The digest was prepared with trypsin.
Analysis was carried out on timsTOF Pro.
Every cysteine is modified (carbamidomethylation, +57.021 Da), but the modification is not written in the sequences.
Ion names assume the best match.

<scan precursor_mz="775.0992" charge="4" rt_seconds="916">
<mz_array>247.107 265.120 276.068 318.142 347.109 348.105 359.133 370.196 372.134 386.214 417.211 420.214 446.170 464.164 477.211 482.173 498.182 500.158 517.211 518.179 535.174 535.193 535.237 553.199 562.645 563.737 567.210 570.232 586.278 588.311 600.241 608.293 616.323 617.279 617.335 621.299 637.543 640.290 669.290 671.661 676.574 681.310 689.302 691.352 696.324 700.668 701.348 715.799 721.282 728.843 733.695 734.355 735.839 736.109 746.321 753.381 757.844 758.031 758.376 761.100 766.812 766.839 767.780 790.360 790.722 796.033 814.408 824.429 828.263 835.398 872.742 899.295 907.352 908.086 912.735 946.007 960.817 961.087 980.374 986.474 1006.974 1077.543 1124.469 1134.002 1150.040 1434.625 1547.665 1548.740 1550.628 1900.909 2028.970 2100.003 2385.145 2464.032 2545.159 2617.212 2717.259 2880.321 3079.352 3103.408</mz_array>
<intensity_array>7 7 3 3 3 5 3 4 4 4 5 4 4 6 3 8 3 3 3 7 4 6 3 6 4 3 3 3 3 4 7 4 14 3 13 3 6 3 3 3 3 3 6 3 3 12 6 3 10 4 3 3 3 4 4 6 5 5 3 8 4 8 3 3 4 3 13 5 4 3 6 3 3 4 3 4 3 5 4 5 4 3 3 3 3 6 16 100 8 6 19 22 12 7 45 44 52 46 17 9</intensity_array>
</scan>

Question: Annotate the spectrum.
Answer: 420.21 (y(4)), 616.32 (y(6)), 753.38 (y(7)), 824.43 (y(8)), 1900.91 (y(17)), 2028.97 (y(18)), 2100.00 (y(19)), 700.67 (y(19)+++), 733.70 (y(20)+++), 2385.15 (y(22)), 2545.16 (y(23)), 872.74 (y(24)+++), 2717.26 (y(25)), 2880.32 (y(26)), 482.17 (b(4)), 553.20 (b(5)), 828.26 (b(7)), 899.30 (b(8)), 464.16 (b(4)-H2O), 535.19 (b(5)-H2O), 980.37 (b(9)-H2O), 2464.03 (b(22)-H2O), 446.17 (internal CDAV)

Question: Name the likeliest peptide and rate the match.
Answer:
1. GCYTACDAVAQGSQHYEVLYAHPVTGDK [99%]
Probable co-eluting peptide: IGVM[Oxidation]FGNPETTPGGR, 2+, precursor 774.87. Ions: 386.21 (y(4)), 417.21 (b(4)), 588.31 (y(6)), 814.41 (y(8))